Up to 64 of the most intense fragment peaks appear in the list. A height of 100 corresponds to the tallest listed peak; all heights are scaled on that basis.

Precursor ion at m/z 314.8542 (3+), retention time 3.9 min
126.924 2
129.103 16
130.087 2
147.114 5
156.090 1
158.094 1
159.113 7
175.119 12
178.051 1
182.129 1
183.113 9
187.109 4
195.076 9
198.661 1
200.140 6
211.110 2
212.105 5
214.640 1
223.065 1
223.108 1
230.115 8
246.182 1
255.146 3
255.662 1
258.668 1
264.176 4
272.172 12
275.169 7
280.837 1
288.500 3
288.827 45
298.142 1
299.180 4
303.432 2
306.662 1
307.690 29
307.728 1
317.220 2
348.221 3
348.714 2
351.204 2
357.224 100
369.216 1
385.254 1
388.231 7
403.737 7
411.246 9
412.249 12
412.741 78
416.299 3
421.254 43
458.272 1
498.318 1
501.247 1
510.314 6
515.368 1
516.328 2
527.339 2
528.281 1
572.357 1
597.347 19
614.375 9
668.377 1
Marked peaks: y1-NH3 at 158.094; internal VS-CO at 159.113; y1 at 175.119; internal VS at 187.109; b2-H2O at 212.105; y3^2 at 214.640; b2 at 230.115; y2-NH3 at 255.146; y4-NH3^2 at 255.662; y4^2 at 264.176; y2 at 272.172; y5-NH3^2 at 299.180; y5^2 at 307.690; y6-H2O^2 at 348.221; y6-NH3^2 at 348.714; y6^2 at 357.224; y3-NH3 at 411.246; y7-H2O^2 at 412.249; y7-NH3^2 at 412.741; y7^2 at 421.254; y4-NH3 at 510.314; y4 at 527.339; y5-NH3 at 597.347; y5 at 614.375
Plausible peptides:
1. TQVSVRPR (0.99)
Calculated monoisotopic mass: 941.5407 Da
Matched intensity: 71%
Protein match: Dolichyl-diphosphooligosaccharide--protein glycosyltransferase 48 kDa subunit (ddost, A0A2B4SLH7)
Organism: Stylophora pistillata
Measured neutral mass: 941.541 Da
Order not shown by the fragments: none

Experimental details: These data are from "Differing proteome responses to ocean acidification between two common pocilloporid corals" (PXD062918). Species of origin: Stylophora pistillata. Sample details: material: whole body tissue; treatment: seawater pCO2 ~940 ppm; time: 62 days; medium: seawater at 28 C; method: Q Exactive HF, label-free. Proteolytic enzyme: trypsin. Fragmentation method: HCD.